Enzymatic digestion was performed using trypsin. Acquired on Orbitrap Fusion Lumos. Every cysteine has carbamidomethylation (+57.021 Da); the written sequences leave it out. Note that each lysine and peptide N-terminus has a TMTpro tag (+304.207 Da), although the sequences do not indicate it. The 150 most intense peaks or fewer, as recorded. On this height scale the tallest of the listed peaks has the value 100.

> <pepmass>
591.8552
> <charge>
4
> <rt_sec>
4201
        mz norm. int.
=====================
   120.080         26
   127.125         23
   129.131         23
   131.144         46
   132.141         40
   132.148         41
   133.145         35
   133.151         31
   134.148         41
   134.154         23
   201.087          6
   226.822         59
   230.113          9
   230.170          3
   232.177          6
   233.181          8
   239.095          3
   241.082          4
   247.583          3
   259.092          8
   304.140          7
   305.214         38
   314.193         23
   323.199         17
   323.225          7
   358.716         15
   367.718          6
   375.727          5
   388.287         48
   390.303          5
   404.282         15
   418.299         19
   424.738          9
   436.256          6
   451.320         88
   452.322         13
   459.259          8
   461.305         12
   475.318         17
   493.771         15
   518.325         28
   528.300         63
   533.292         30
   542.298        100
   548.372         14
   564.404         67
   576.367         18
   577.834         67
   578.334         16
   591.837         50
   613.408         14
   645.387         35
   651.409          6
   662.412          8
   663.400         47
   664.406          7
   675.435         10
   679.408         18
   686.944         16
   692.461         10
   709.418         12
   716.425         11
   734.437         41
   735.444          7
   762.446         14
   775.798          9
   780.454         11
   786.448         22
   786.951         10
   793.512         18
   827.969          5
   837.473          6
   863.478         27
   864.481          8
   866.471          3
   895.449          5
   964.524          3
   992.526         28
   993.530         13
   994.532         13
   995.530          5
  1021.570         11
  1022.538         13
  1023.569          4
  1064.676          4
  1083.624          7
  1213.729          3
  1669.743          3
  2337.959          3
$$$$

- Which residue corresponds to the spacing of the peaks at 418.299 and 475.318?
  The separation is 57.019, consistent with glycine (G) at residue mass 57.021.

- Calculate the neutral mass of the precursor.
  2363.392 Da; that is (m/z − 1.00728) times 4.

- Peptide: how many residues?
  Peptide length = 13 residues.

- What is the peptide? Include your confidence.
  {"LGTSAEEFKTQLK": "confident"}

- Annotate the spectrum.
  120.080 [Imm-F], 127.125 [reporter ion], 129.131 [reporter ion], 131.144 [reporter ion], 132.141 [reporter ion], 132.148 [reporter ion], 133.145 [reporter ion], 133.151 [reporter ion], 134.148 [reporter ion], 134.154 [reporter ion], 201.087 [int. AE], 230.113 [int. TQ], 241.082 [int. EE-H2O], 259.092 [int. EE], 305.214 [cleaved tag], 390.303 [a1], 418.299 [b1], 451.320 [y1], 452.322 [y1 13C], 475.318 [b2], 548.372 [a3], 564.404 [y2], 576.367 [b3], 613.408 [y5++], 645.387 [b4-H2O], 662.412 [int. KTQ], 663.400 [b4], 664.406 [b4 13C], 675.435 [y3-NH3], 686.944 [y6++], 692.461 [y3], 709.418 [int. EFK], 716.425 [b5-H2O], 734.437 [b5], 735.444 [b5 13C], 786.448 [b9++], 786.951 [b9++ 13C], 793.512 [y4], 827.969 [b10-H2O++], 863.478 [b6], 864.481 [b6 13C], 964.524 [a7], 992.526 [b7], 993.530 [b7 13C], 994.532 [b7 13C2], 995.530 [b7 13C3]

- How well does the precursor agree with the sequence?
  The mass error is +1.5 ppm, as the calculated m/z is 591.8543.

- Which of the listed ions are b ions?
  b1, b2, b3, b4, b5, b6, b7 and b9.